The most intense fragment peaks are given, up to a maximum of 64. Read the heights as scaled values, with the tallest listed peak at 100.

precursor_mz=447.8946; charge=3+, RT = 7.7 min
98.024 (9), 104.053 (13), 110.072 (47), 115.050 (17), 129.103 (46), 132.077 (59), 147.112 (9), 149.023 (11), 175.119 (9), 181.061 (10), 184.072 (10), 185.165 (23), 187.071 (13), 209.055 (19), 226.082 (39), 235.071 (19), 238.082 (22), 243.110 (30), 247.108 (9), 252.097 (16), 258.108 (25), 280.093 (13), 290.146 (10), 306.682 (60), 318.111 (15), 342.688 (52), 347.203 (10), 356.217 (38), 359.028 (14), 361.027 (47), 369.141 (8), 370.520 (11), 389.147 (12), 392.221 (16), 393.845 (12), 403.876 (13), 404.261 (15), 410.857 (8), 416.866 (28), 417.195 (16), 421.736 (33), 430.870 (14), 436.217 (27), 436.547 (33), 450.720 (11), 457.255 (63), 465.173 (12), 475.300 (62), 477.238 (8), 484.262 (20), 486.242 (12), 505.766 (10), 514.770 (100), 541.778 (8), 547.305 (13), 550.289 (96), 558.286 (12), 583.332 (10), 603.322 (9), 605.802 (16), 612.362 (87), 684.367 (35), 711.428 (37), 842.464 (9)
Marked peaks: 147.112 -> y1 | 404.261 -> y3 | 475.300 -> y4 | 612.362 -> y5 | 306.682 -> y5^2 | 711.428 -> y6 | 356.217 -> y6^2 | 842.464 -> y7 | 421.736 -> y7^2 | 457.255 -> y8^2 | 514.770 -> y9^2 | 550.289 -> y10^2 | 243.110 -> b2 | 129.103 -> y1-18 | 505.766 -> y9-18^2 | 541.778 -> y10-17^2 | 605.802 -> y11-17^2 | 226.082 -> b2-17 | 187.071 -> internal-AD | 258.108 -> internal-ADA | 318.111 -> internal-DAM | 389.147 -> internal-ADAM | 104.053 -> imm(M) | 110.072 -> imm(H)
Candidate sequences:
* NQADAMVHATRK [99%]
Elemental formula: C54H92N20O18S | Calculated monoisotopic mass: 1340.6619 Da | Mass error: +0.0 ppm | Intensity explained: 56% | Cleavages seen: 9 of 11 | Neutral mass: 1340.662 Da

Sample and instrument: The sample: organism: unclassified Chromatiaceae bacterium; strain: isolate SS13; material: cells. The proteins had been digested by trypsin. Tandem mass spectra were obtained on Q Exactive HF.